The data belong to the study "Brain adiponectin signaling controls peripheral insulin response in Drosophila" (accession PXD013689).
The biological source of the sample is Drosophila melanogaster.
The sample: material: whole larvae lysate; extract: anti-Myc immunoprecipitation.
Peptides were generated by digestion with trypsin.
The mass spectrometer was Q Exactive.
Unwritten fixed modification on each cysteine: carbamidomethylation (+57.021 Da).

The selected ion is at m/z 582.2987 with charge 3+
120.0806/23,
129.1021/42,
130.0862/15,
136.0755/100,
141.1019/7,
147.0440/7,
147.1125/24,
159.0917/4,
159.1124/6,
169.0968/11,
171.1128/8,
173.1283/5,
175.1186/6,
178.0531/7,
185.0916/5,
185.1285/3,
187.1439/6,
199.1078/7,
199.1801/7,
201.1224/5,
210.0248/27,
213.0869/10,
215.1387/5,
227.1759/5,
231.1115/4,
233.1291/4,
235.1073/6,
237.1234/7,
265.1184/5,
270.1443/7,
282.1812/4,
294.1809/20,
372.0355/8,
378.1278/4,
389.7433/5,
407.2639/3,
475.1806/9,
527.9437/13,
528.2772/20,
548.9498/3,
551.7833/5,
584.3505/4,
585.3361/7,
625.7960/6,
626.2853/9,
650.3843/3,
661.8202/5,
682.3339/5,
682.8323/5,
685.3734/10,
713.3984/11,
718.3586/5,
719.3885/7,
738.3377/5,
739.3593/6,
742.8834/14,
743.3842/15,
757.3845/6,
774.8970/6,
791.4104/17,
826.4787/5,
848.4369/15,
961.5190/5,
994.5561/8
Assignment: YPDFDLTDKKDFIK [secure]
Mods: none
Molecular formula: C82H121N17O25
Calculated monoisotopic mass: 1743.8720 Da
Intensity explained: 50%
Cleavages seen: 8 of 13
Measured neutral mass: 1743.874 Da
Order not shown by the fragments: F4-L6, T7-D8, K10-D11, F12-I13
Peaks accounted for:
120.0806 → imm(F)
129.1021 → y1-H2O
130.0862 → y1-NH3
136.0755 → imm(Y)
147.1125 → y1
233.1291 → a2
378.1278 → internal-DFD
389.7433 → y6++
407.2639 → y3
475.1806 → internal-PDFD
527.9437 → y13+++
528.2772 → y13+++ isotope
650.3843 → y5
685.3734 → y11++
742.8834 → y12++
743.3842 → y12++ isotope
791.4104 → y13++
994.5561 → y8